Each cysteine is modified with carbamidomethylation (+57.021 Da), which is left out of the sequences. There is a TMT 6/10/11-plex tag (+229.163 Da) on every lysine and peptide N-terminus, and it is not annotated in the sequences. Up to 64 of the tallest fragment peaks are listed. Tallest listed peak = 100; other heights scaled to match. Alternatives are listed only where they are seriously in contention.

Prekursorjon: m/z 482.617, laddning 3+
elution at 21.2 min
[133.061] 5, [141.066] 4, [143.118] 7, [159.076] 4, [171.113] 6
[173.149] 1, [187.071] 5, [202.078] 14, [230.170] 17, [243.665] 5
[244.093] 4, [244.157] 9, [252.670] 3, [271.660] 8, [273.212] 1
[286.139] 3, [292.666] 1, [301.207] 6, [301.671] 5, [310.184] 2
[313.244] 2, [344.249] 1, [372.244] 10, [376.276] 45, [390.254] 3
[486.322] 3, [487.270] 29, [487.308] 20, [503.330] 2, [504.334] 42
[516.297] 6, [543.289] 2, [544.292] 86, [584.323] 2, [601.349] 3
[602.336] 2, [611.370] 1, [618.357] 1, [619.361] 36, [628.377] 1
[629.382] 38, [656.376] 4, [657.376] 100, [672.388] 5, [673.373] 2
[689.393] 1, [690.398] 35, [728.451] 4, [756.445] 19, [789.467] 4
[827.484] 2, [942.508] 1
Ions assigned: 376.276 is y1 +K, 504.334 is y2 +Q, 252.670 is y2^2+, 619.361 is y3 +D, 310.184 is y3^2+, 690.398 is y4 +A, 789.467 is y5 +V, 301.207 is b1 +A, 372.244 is b2 +A, 487.270 is b3 +N[Deamidated], 544.292 is b4 +G, 657.376 is b5 +I, 756.445 is b6 +V, 827.484 is b7 +A, 942.508 is b8 +D, 486.322 is y2-H2O, 487.308 is y2-NH3, 244.157 is y2-NH3^2+, 601.349 is y3-H2O, 602.336 is y3-NH3, 301.671 is y3-NH3^2+, 672.388 is y4-H2O, 673.373 is y4-NH3, 273.212 is a1, 344.249 is a2, 516.297 is a4, 629.382 is a5, 728.451 is a6, 143.118 is int GI-CO, 159.076 is int AN[Deamidated]-CO, 171.113 is int GI, 187.071 is int AN[Deamidated], 244.093 is int DQ, 286.139 is int N[Deamidated]GI, 230.170 is tag ion
Match: AAN[Deamidated]GIVADQK (secure, 99%)
Modifications: deamidation on N3
Molecular formula: C57[13C]8H110N14[15N]2O20
Monoisotopic mass: 1444.8291 Da
Matched intensity: 91%
Bond coverage: 9 of 9
Measured neutral mass: 1444.829 Da
Stretches of unproven order: none

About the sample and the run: The sample was taken from Chryseobacterium sp. P567. The sample: strain: WX1; material: cells; time: 24 h; medium: doxycycline degradation medium. Proteins were subjected to digestion with trypsin. For these measurements the instrument was Orbitrap Exploris 480 and fragmentation was done by HCD.